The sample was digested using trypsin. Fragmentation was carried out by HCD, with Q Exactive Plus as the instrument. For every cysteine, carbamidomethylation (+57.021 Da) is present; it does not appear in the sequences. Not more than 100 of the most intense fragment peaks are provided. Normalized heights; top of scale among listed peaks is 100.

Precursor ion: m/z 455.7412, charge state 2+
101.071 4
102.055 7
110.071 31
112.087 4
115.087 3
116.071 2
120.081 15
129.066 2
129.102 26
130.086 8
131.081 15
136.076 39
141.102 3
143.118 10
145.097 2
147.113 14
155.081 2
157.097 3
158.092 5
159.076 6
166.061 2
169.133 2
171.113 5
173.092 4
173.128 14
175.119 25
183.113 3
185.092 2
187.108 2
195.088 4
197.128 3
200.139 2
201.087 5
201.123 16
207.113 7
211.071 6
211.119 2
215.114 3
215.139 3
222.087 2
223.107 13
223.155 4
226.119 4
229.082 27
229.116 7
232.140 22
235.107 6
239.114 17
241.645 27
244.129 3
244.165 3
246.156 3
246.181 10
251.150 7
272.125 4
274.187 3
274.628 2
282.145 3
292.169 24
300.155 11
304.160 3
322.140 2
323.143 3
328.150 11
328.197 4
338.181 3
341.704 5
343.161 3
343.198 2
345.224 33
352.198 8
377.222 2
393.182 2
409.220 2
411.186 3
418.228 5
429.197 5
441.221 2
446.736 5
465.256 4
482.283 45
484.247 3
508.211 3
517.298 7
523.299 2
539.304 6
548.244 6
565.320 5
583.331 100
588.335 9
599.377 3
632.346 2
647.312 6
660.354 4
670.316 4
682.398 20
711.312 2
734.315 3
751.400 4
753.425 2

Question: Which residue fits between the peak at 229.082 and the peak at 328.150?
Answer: A difference of 99.068 is observed; it matches valine (V), residue mass 99.068.

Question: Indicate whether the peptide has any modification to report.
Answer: Yes, the peptide has formylation on the N-terminus.

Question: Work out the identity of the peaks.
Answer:
102.055 → immonium E
110.071 → immonium H
112.087 → immonium R-17
143.118 → internal AV-28
158.092 → y1-17
171.113 → internal AV
173.128 → internal VT-28
175.119 → y1
183.113 → internal VT-18
201.087 → a2
201.123 → internal VT
211.071 → b2-18
211.119 → internal TH-28
215.114 → y2-17
223.155 → internal HI-28
229.082 → b2
232.140 → y2
239.114 → internal TH
241.645 → y4^2
251.150 → internal HI
274.628 → b5-18^2
292.169 → y5^2
300.155 → a3
328.150 → b3
328.197 → y3-17
338.181 → internal VTH
341.704 → y6^2
345.224 → y3
352.198 → internal THI
377.222 → y7^2
409.220 → internal AVTH
411.186 → b4-18
429.197 → b4
446.736 → parent-18^2
465.256 → y4-17
482.283 → y4
548.244 → b5-18
565.320 → y5-18
583.331 → y5
682.398 → y6

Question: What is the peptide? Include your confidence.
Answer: [Formyl]-EAVTHIGR (prob. 90%)

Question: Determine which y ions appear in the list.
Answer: y1, y2, y3, y4, y5, y6 and y7.

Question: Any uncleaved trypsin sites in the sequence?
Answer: Count: 0.